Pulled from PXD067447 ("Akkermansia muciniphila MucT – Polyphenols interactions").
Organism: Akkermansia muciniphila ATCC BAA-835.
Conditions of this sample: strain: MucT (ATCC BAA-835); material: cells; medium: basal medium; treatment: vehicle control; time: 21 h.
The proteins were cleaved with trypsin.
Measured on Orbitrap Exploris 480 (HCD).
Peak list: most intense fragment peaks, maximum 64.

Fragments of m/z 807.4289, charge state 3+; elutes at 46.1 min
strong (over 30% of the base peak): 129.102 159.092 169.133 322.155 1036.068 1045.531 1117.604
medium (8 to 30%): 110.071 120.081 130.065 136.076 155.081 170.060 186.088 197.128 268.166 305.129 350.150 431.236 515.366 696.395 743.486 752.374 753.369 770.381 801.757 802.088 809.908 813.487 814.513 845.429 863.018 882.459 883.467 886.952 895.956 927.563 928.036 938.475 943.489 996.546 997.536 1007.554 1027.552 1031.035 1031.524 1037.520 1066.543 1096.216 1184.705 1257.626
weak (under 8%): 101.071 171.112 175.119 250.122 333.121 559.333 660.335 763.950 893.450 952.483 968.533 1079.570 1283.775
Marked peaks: 515.366: y4 | 743.486: y6 +ID | 814.513: y7 +A | 1184.705: y10 +EQL | 1283.775: y11 +V | 763.950: y13 2+ +DK | 813.487: y14 2+ +V | 863.018: y15 2+ +V | 1007.554: y18 2+ +GCE | 1036.068: y19 2+ +G | 1117.604: y20 2+ +Y | 350.150: b2 +WY | 895.956: b16 2+ | 1031.524: b18 2+ +DR | 129.102: y1-H2O | 1027.552: y19-NH3 2+ | 886.952: b16-H2O 2+ | 322.155: a2 | 801.757: precursor-NH3 3+ | 101.071: Imm-Q | 136.076: Imm-Y | 159.092: Imm-W | 802.088: precursor-NH3 3+ iso1
Interpretation: WYGGCEVVDKVEQLAIDRVLK (prob. 99%)
Modifications: none | Share of listed intensity explained: 49% | Cleavages seen: 13 of 20 | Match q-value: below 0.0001 | From protein: Serine hydroxymethyltransferase (glyA, B2UM06) | Organism: Akkermansia muciniphila | Order not shown by the fragments: G4-E6, D9-K10, E12-L14, V19-K21